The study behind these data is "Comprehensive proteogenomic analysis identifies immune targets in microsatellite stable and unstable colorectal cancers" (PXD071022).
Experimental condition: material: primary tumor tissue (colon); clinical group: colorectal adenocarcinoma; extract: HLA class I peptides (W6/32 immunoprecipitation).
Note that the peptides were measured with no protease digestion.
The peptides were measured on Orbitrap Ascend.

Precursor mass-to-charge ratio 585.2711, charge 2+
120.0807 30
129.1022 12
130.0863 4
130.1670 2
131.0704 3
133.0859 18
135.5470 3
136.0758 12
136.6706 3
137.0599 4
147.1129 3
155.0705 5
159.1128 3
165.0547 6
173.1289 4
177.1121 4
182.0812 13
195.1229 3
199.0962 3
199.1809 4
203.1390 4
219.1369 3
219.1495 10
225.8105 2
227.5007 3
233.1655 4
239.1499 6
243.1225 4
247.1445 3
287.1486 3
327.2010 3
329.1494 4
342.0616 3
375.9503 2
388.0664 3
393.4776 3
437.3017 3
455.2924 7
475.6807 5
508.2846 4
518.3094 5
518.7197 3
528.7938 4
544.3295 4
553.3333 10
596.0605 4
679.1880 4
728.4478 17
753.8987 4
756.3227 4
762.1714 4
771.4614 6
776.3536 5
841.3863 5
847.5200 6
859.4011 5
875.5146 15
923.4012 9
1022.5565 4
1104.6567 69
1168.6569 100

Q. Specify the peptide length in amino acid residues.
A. 9 residues in total.

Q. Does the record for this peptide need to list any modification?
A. Yes, it has oxidation on M3.

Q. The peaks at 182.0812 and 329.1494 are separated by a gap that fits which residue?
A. That is a gap of 147.0682, so it matches phenylalanine (F) (residue mass 147.0684).

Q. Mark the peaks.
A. 120.0807 F immonium, 136.0758 Y immonium, 182.0812 y1, 219.1495 a2, 247.1445 b2, 329.1494 y2, 776.3536 y6, 841.3863 b7, 859.4011 y7-CH4SO, 923.4012 y7

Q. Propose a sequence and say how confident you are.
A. VFM(+15.99)KDGFFY (confident, 98%)

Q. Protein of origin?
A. Interstitial collagenase (MMP1, P03956), residues 429 to 437.

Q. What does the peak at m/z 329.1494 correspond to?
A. The ion y2 accounts for m/z 329.1494: the last 2 residues (FY), charge 1+.

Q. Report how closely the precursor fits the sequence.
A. Using the theoretical m/z of 585.2704, one obtains an error of +1.1 ppm.